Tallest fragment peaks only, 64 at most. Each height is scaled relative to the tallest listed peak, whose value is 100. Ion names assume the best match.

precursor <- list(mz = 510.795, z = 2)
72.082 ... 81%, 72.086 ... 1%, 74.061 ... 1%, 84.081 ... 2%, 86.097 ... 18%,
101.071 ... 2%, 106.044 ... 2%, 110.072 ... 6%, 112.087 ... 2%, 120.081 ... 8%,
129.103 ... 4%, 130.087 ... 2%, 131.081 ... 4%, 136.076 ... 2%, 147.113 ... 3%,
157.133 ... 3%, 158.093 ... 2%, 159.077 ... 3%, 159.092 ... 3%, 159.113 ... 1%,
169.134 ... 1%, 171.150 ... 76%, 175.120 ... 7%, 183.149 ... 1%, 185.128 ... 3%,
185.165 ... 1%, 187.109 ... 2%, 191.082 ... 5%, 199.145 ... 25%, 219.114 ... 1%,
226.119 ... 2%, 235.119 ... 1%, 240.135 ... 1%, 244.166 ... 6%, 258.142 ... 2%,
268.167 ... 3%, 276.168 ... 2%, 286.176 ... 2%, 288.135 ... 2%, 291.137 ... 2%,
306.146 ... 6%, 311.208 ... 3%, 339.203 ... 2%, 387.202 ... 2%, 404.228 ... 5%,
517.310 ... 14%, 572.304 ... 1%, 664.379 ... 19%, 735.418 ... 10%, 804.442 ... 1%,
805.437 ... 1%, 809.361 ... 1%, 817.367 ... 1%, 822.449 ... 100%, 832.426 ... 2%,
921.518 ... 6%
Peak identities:
  822.449 y7
  72.082 imm. V
  171.150 a2
  199.145 b2
  664.379 y5
  86.097 imm. L/I
  517.310 y4
  735.418 y6
  120.081 imm. F
  175.120 y1
  306.146 internal SAF
  921.518 y8
  404.228 y3
  131.081 internal SA-CO
  268.167 b3-H2O
  159.077 internal SA
  339.203 b4-H2O
  158.093 y1-NH3
  101.071 imm. Q
  286.176 b3
  276.168 y2
  387.202 y3-NH3
  187.109 internal VS
  112.087 imm. R-NH3
  288.135 internal SAF-H2O
  74.061 imm. T
  219.114 internal AF
  159.113 internal VS-CO
  804.442 y7-H2O
Peptide call: VVSAFLQTR
ID confidence: 99%
Modifications: none
Bond coverage: 8 of 8
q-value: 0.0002
Protein match: DNA-directed RNA polymerase subunit beta' (rpoC, A0ABY3Z3N9)
Taxon: Streptomyces rimosus

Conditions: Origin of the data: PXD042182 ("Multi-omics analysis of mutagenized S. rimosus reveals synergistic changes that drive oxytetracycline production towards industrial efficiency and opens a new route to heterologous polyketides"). The sample was sourced from Streptomyces rimosus subsp. rimosus. The sample: material: cells. Proteolysis was carried out with trypsin. Spectra were acquired on Q Exactive HF. Fragment m/z values are singly charged equivalents where a charge could be assigned, and as recorded otherwise.